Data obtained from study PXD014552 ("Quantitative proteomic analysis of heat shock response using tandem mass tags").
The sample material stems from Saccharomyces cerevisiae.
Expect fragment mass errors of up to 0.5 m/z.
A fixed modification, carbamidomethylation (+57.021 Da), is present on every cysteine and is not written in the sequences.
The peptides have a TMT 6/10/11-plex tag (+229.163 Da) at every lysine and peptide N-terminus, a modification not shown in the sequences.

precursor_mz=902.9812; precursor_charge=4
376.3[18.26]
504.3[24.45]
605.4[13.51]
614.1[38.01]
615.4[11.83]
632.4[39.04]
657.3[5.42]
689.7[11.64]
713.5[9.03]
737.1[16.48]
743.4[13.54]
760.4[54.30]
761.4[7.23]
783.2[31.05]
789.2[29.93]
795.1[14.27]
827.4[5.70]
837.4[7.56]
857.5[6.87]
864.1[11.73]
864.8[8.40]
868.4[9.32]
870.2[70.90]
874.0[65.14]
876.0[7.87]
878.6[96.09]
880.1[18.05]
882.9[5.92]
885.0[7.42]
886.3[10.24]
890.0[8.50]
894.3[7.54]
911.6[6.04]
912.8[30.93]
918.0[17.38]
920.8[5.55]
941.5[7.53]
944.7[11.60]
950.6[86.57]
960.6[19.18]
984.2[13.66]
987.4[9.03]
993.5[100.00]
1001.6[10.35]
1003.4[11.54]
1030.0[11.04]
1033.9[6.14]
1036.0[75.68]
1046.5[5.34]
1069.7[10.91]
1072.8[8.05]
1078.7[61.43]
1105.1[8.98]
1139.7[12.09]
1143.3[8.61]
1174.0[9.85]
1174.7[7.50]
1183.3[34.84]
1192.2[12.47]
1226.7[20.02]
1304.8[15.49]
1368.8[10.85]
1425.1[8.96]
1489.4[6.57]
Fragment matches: 376.3 (y1) | 504.3 (y2) | 632.4 (y3) | 760.4 (y4) | 1001.6 (y6) | 1226.7 (y8) | 614.1 (y8^2) | 1033.9 (b14^2) | 689.7 (b14^3) | 1069.7 (b15^2) | 713.5 (b15^3) | 1105.1 (b16^2) | 1192.2 (b18^2) | 827.4 (b19^3) | 1368.8 (b21^2) | 912.8 (b21^3) | 1425.1 (b22^2) | 950.6 (b22^3) | 1489.4 (b23^2) | 993.5 (b23^3) | 1036.0 (b24^3) | 1078.7 (b25^3) | 615.4 (y3-17) | 743.4 (y4-17) | 1139.7 (b17-18^2) | 1143.3 (b18-98^2) | 1183.3 (b18-18^2) | 795.1 (b18^3 or b19-98^3) | 870.2 (b20^3 or y19^3) | 878.6 (precursor-98^4) | 761.4 (y4 13C)
Sequence: SEQSSSS(ph)PKRNQLVAASSPQQLQQQK
Estimated confidence: 40%
Other possibilities: SEQS(ph)SSSPKRNQLVAASSPQQLQQQK (confidence 15%); SEQSS(ph)SSPKRNQLVAASSPQQLQQQK (confidence 15%); S(ph)EQSSSSPKRNQLVAASSPQQLQQQK (confidence 15%)
Localization is not certain.
Source protein: Epsin-1 (ENT1, Q12518)